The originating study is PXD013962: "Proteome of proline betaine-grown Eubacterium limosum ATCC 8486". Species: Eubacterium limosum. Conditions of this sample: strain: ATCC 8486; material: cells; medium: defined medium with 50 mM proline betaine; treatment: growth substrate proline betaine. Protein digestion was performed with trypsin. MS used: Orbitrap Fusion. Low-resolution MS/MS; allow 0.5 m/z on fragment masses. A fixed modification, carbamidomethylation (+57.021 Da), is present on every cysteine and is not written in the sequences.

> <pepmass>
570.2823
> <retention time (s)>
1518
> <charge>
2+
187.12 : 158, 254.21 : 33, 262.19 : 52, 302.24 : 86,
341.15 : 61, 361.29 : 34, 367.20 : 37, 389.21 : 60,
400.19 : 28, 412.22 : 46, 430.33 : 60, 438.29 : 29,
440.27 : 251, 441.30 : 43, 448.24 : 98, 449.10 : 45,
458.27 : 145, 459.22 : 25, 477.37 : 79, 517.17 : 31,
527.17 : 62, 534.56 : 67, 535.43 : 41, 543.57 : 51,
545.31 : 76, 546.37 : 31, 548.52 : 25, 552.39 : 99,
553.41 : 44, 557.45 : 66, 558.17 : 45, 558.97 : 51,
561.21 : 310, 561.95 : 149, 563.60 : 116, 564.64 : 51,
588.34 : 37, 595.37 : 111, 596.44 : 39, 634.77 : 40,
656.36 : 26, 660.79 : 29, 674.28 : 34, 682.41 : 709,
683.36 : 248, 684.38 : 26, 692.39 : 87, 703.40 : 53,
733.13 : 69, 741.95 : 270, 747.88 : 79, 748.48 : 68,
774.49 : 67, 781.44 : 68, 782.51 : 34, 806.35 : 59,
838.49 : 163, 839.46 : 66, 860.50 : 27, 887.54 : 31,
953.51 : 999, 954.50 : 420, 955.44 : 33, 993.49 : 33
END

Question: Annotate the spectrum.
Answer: 187.12: b2; 262.19: y2; 302.24: b3; 341.15: b4-H2O; 361.29: y3; 440.27: b5-H2O; 441.30: b5-H2O 13C; 448.24: y4; 458.27: b5; 459.22: b5 13C; 545.31: b6; 546.37: b6 13C; 561.21: p-H2O^2; 595.37: y5; 596.44: y5 13C; 674.28: b7-H2O; 682.41: y6; 683.36: y6 13C; 692.39: b7; 781.44: y7; 782.51: y7 13C; 838.49: y8; 839.46: y8 13C; 860.50: b9-H2O; 953.51: y9; 954.50: y9 13C; 993.49: b10

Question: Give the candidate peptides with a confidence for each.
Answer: SVDGVSFSVDK (near certain)

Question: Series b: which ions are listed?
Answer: b2, b3, b5, b6, b7 and b10.

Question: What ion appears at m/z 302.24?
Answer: The signal at m/z 302.24 corresponds to b3, namely the first 3 residues (SVD), charge 1+.